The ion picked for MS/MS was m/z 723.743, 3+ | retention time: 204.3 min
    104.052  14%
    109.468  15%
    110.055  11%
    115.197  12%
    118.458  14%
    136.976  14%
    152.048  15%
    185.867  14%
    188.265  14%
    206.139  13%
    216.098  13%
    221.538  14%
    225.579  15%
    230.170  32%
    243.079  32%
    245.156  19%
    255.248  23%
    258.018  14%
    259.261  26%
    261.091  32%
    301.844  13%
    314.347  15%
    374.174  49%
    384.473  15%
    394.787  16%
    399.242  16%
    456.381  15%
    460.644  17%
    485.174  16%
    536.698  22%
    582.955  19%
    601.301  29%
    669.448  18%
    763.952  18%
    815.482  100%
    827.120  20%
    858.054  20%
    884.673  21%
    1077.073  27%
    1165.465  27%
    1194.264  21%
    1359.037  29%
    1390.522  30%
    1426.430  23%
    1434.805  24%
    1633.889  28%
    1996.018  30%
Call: [Acetyl]-SMLQVIVVGATNVPNVEK[TMT6plex] (tentative)
Labelled peaks: 815.482 -> y5; 261.091 -> b2; 374.174 -> b3; 601.301 -> b5; 399.242 -> y5-H2O(2+); 243.079 -> b2-H2O; 104.052 -> immonium M; 230.170 -> tag ion

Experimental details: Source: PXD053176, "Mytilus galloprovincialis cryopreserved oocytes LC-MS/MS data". Organism(s): Mytilus galloprovincialis. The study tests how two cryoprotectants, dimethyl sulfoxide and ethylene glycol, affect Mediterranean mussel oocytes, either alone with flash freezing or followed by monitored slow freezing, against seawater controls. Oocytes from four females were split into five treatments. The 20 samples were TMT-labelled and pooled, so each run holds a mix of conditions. The sample: material: oocytes; multiplexed conditions: seawater control, DMSO 1.5 M, ethylene glycol 1.5 M, each cryoprotectant with flash freezing or monitored slow freezing; fraction: 6. enzyme=trypsin. The instrument in this experiment was LTQ Orbitrap Elite.